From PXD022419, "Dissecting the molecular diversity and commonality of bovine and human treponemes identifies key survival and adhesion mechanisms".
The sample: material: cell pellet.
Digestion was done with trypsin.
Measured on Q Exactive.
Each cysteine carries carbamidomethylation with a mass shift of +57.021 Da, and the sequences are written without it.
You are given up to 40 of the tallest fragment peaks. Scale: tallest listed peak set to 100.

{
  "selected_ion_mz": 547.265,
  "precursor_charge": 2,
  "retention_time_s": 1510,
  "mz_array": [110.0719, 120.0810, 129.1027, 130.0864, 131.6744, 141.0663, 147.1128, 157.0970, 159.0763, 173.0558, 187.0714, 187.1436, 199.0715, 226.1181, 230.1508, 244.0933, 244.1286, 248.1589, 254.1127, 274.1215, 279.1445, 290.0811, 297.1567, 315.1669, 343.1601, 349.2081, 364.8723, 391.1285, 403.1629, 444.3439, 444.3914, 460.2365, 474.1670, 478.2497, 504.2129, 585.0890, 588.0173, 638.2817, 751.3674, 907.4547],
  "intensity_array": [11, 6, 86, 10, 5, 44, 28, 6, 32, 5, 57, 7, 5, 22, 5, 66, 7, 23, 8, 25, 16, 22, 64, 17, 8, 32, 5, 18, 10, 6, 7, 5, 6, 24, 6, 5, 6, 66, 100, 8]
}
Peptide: ADGVICETTK (confidence 0.99)
Bonds covered: 8 of 9; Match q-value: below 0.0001; Precursor neutral mass: 1092.515 Da
Identified fragments: 751.3674 is y6, 129.1027 is y1-H2O, 638.2817 is y5, 244.0933 is b3, 187.0714 is b2, 159.0763 is a2, 349.2081 is y3, 147.1128 is y1, 274.1215 is internal IC, 478.2497 is y4, 248.1589 is y2, 290.0811 is internal CE, 391.1285 is internal CET, 315.1669 is a4, 403.1629 is internal ICE, 130.0864 is y1-NH3, 907.4547 is y8, 343.1601 is b4, 504.2129 is internal ICET, 157.0970 is internal GV, 173.0558 is internal DG, 460.2365 is y4-H2O, 230.1508 is y2-H2O